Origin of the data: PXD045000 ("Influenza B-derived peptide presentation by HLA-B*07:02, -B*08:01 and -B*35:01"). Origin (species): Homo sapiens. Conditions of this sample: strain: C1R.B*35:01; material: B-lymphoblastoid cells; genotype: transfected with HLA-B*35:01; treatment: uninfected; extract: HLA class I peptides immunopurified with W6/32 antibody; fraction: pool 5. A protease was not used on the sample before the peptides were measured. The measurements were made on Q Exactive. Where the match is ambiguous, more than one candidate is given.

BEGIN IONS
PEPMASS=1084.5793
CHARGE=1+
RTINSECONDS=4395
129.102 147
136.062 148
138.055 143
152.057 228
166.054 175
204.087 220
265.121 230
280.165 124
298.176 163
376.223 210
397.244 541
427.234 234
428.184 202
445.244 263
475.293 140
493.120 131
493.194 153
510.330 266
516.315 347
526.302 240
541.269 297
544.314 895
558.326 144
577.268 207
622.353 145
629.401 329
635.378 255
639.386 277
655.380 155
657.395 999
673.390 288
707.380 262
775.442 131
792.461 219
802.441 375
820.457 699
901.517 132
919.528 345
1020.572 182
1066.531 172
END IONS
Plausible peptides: {"FPTVVIYVM(ox)": "high"}
Mods: oxidation on M9
Theoretical neutral mass: 1083.5675 Da
Precursor error: +4.2 ppm
Intensity explained: 76%
Bonds covered: 5 of 8
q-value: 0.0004
From protein: GPN-loop GTPase 1 (GPN1, Q9HCN4)
Taxon: Homo sapiens
Measured neutral mass: 1083.572 Da
Order taken from the database: F1-V4
Ions assigned:
- 166.054: y1
- 265.121: y2
- 428.184: y3
- 541.269: y4
- 445.244: b4
- 544.314: b5
- 657.395: b6
- 820.457: b7
- 919.528: b8
- 427.234: b4-H2O
- 526.302: b5-H2O
- 639.386: b6-H2O
- 802.441: b7-H2O
- 901.517: b8-H2O
- 516.315: a5
- 629.401: a6
- 792.461: a7
- 1020.572: precursor-CH4SO
- 280.165: int. PTV-H2O
- 298.176: int. PTV
- 376.223: int. VIY
- 397.244: int. PTVV
- 475.293: int. VVIY
- 510.330: int. PTVVI
- 673.390: int. PTVVIY